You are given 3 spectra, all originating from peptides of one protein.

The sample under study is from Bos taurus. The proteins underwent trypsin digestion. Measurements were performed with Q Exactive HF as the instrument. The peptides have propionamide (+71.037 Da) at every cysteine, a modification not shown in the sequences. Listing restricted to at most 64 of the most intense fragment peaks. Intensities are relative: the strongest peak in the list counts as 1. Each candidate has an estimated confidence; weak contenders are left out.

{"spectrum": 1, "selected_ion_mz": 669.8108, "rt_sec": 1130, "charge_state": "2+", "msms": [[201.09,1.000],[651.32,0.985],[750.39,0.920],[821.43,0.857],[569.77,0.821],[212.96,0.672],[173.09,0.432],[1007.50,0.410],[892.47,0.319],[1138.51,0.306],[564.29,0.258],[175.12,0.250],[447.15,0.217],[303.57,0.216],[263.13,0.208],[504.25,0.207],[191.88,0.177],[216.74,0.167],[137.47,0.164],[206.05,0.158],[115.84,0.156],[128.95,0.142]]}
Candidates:
1. AEMDAAVSSCKR	very strong, 99%
Peak assignments: 173.09 = a2, 175.12 = y1, 201.09 = b2, 447.15 = b4, 504.25 = y9²⁺, 564.29 = y4, 569.77 = y10²⁺, 651.32 = y5, 750.39 = y6, 821.43 = y7, 892.47 = y8, 1007.50 = y9, 1138.51 = y10

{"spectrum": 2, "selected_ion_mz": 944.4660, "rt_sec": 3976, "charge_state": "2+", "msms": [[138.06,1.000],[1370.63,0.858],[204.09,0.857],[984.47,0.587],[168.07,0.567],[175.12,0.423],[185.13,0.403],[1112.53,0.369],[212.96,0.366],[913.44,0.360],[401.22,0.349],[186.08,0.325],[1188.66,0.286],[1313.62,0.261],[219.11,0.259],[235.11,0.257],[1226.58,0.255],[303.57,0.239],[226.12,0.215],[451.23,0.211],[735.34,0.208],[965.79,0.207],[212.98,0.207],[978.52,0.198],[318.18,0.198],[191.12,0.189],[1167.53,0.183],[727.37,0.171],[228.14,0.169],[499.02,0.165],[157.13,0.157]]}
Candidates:
1. AISFVGSNQAGEYIFER	very strong, 99%
Peak assignments: 157.13 = a2, 175.12 = y1, 185.13 = b2, 235.11 = internal SF, 401.22 = b4-H2O, 451.23 = y3, 727.37 = y5, 735.34 = y13²⁺, 913.44 = y7, 984.47 = y8, 1112.53 = y9, 1226.58 = y10, 1313.62 = y11, 1370.63 = y12

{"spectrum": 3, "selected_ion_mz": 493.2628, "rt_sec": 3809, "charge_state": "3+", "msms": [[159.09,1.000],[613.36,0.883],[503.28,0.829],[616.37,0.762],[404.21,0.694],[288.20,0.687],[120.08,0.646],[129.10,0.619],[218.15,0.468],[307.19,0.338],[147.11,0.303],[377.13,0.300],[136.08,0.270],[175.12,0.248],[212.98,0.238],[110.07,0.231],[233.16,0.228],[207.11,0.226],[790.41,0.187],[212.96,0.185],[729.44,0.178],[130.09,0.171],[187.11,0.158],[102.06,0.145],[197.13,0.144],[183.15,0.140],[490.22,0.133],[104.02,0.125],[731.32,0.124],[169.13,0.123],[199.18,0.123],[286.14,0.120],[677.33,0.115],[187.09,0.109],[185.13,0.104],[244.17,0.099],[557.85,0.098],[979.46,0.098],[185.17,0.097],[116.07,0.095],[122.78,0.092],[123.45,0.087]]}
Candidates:
1. CMALSTAILVGEAK	very strong, 99%
Peak assignments: 102.06 = imm E, 129.10 = y1-H2O, 130.09 = y1-NH3, 147.11 = y1, 218.15 = y2, 286.14 = internal VGE, 377.13 = b3, 404.21 = y4, 490.22 = b4, 503.28 = y5, 616.37 = y6, 729.44 = y7, 731.32 = b7-H2O

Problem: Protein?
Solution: Methylmalonate-semialdehyde/malonate-semialdehyde dehydrogenase [acylating], mitochondrial (ALDH6A1, Q07536).

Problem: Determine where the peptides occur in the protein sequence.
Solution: AEMDAAVSSCKR (79-90), AISFVGSNQAGEYIFER (258-274), CMALSTAILVGEAK (319-332).

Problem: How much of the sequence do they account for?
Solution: They cover 8% of the protein, 43 of its 537 residues.